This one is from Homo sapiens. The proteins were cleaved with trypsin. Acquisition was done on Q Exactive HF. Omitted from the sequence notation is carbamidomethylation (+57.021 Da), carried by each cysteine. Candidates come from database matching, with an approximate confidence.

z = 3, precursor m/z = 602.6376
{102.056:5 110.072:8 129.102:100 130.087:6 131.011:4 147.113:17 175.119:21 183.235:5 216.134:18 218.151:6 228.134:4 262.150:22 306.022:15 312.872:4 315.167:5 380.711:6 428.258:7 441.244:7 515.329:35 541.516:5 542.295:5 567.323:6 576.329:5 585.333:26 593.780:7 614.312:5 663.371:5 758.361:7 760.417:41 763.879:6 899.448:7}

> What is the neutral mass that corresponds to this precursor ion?
1804.891 Da, the result of (m/z minus 1.00728) times 3.

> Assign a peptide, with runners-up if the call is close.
{"SKGPATVEEM(+15.99)PSETKAK": "very strong"}

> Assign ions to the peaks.
147.113: y1 | 218.151: y2 | 576.329: y5 | 663.371: y6 | 760.417: y7 | 380.711: y7^2+ | 216.134: b2 | 441.244: b5 | 542.295: b6 | 899.448: b9 | 129.102: y1-H2O | 130.087: y1-NH3 | 758.361: y14-H2O^2+ | 614.312: internal-PSETKA | 102.056: imm(E)